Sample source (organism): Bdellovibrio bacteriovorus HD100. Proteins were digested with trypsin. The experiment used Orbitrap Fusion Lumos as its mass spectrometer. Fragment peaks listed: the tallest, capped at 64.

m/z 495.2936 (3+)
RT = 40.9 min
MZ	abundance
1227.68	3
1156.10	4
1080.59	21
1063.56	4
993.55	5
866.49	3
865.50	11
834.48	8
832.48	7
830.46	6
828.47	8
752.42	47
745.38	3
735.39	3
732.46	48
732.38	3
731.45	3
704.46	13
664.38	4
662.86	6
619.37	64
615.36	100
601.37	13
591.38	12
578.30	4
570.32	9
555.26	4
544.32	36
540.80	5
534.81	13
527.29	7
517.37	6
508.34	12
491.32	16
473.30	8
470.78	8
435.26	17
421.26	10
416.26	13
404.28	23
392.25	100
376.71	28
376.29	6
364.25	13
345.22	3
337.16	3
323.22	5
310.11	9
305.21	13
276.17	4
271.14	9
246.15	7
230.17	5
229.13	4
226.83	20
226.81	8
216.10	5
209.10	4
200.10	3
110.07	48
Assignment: (+304.21)-VSQLHAQAVAR (near certain)
Monoisotopic mass: 1482.8592 Da | Mass error: -0.1 ppm | Cleavages seen: 9 of 10
Ion assignments: 615.36 y6, 619.37 b3, 732.46 b4, 110.07 immonium H, 752.42 y7, 544.32 y5, 376.71 y7^2+, 404.28 b1, 1080.59 y10, 435.26 b5^2+, 491.32 b2, 534.81 b7^2+, 416.26 y4, 601.37 b3-18, 704.46 a4, 305.21 intact tag, 591.38 a3, 865.50 y8, 271.14 internal-AQA, 570.32 b8^2+, 470.78 b6^2+, 473.30 b2-18, 246.15 y2, 527.29 y5-17, 376.29 a1, 540.80 y10^2+, 216.10 internal-SQ, 993.55 y9, 209.10 internal-HA, 1063.56 y10-17, 229.13 y2-17, 345.22 y3, 337.16 internal-HAQ, 735.39 y7-17, 200.10 internal-AQ